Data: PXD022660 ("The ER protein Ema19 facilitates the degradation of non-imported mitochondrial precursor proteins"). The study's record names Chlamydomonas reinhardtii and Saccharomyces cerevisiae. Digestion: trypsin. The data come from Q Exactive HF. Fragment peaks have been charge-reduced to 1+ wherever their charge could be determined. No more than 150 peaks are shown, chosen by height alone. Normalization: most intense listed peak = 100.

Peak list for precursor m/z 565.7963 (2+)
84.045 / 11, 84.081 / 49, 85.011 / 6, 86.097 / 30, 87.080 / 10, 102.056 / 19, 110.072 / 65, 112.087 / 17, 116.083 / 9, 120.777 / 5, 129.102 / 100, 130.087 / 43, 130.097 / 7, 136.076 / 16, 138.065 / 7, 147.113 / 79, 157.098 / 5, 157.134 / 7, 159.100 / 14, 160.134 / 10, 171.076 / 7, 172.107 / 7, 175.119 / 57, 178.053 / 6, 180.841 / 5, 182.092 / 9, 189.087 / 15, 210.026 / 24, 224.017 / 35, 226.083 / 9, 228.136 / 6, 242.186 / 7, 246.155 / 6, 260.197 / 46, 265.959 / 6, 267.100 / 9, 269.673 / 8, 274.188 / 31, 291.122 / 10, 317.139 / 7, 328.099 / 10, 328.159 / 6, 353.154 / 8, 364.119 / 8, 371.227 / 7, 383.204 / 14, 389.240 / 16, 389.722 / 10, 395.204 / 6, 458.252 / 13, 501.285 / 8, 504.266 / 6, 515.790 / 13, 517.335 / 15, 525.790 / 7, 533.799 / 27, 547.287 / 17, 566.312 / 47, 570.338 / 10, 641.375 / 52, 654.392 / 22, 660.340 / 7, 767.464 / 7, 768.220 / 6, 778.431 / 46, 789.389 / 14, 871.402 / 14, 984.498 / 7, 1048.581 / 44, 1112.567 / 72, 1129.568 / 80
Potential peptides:
  ESM(ox)LHKEIK: firm
Mods: oxidation on M3; Theoretical neutral mass: 1129.5801 Da; Mass error: -1.9 ppm; Matched intensity: 41%; Bond coverage: 7 of 8; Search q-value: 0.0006; Observed mass: 1129.578 Da
Assignments: 84.045 = immonium E-H2O, 84.081 = immonium K-NH3, 86.097 = immonium L/I, 102.056 = a1, 110.072 = immonium H, 129.102 = y1-H2O, 130.087 = y1-NH3, 147.113 = y1, 189.087 = a2, 242.186 = y2-H2O, 260.197 = y2, 364.119 = b3, 371.227 = y3-H2O, 389.240 = y3, 395.204 = int(HKE), 501.285 = y8²⁺, 517.335 = y4, 533.799 = p-CH4SO²⁺, 654.392 = y5, 871.402 = b7, 984.498 = b8